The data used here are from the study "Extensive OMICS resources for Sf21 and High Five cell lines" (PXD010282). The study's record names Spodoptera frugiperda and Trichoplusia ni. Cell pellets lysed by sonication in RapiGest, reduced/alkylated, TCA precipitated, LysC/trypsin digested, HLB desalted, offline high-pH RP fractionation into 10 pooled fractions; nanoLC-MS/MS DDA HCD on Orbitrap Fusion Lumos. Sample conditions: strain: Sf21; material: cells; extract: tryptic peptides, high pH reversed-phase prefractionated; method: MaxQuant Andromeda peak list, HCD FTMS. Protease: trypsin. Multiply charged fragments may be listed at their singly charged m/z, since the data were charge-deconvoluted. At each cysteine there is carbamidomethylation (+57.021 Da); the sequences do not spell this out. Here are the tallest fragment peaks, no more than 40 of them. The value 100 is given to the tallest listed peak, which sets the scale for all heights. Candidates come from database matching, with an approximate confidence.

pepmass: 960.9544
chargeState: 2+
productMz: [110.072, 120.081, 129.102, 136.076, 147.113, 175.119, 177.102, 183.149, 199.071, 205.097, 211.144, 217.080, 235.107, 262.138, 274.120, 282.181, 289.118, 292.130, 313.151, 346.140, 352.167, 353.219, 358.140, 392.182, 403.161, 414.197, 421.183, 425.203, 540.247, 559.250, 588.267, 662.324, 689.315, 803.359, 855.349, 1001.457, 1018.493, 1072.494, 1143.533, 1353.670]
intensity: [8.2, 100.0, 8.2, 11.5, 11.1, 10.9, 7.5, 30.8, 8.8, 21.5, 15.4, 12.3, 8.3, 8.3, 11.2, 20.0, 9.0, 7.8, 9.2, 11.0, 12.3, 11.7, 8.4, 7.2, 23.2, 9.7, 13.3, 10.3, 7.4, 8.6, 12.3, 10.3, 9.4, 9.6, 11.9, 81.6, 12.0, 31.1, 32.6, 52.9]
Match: FGFSEPIAAPTNTYYDK (99%)
Mods: none
Calculated monoisotopic mass: 1919.8941 Da
Mass error: +0.1 ppm
Explained intensity: 82%
Bond coverage: 12 of 16
Neutral mass: 1919.894 Da
Order not fixed by the main ion series: F1-G2, S4-E5, P6-I7, P10-T11
Peak annotations:
* 147.113 = y1
* 262.138 = y2
* 425.203 = y3
* 588.267 = y4
* 689.315 = y5
* 803.359 = y6
* 1001.457 = y8
* 1072.494 = y9
* 1143.533 = y10
* 1353.670 = y12
* 205.097 = b2
* 352.167 = b3
* 129.102 = y1-H2O
* 421.183 = b4-H2O
* 177.102 = a2
* 183.149 = int. PI-CO
* 199.071 = int. SE-H2O
* 211.144 = int. PI
* 217.080 = int. SE
* 235.107 = int. FS
* 274.120 = int. GFS-H2O
* 282.181 = int. PIA
* 292.130 = int. GFS
* 313.151 = int. PTN
* 353.219 = int. PIAA
* 414.197 = int. PTNT
* 120.081 = imm F
* 136.076 = imm Y